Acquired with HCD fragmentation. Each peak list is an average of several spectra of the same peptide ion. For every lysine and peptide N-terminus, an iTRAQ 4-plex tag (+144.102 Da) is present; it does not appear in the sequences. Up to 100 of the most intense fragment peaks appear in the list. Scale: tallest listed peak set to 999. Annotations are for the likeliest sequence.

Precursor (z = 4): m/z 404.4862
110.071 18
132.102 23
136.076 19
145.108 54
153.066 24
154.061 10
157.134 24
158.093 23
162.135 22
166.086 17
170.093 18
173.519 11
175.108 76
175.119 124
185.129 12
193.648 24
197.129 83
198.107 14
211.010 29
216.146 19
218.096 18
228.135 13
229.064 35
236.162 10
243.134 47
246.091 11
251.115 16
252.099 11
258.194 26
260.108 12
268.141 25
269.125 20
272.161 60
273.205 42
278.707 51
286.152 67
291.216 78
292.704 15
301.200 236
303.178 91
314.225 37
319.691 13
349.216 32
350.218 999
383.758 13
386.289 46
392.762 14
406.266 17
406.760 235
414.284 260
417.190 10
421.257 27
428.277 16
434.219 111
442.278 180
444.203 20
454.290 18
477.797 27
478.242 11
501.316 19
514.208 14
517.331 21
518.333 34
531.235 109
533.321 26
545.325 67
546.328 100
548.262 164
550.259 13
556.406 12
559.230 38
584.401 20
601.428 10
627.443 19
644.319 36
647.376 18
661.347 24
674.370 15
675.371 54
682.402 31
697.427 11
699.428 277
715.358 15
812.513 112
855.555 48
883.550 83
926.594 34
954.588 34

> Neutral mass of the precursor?
By the relation M = (m/z − 1.00728) × 4, M is 1613.916 Da.

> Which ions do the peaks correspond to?
145.11 (cleaved tag); 157.13 (internal LA-CO); 158.09 (y1-NH3); 175.12 (y1); 185.13 (internal LA); 218.10 (internal NM-CO); 228.14 (internal LN); 236.16 (b3^2); 246.09 (internal NM); 260.11 (internal MQ); 286.15 (y2-NH3); 292.70 (b4^2); 303.18 (y2); 350.22 (b5^2); 406.76 (b6^2); 417.19 (y3-NH3); 434.22 (y3); 442.28 (b7^2); 454.29 (b3-NH3); 477.80 (b8^2); 531.24 (y4-NH3); 548.26 (y4); 556.41 (a4); 584.40 (b4); 644.32 (y5-NH3); 661.35 (y5); 682.40 (b5-NH3); 699.43 (b5); 715.36 (y6-NH3); 812.51 (b6); 855.56 (a7); 883.55 (b7); 926.59 (a8); 954.59 (b8)

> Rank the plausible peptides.
RIGLDLAALNMQR [secure, 99%]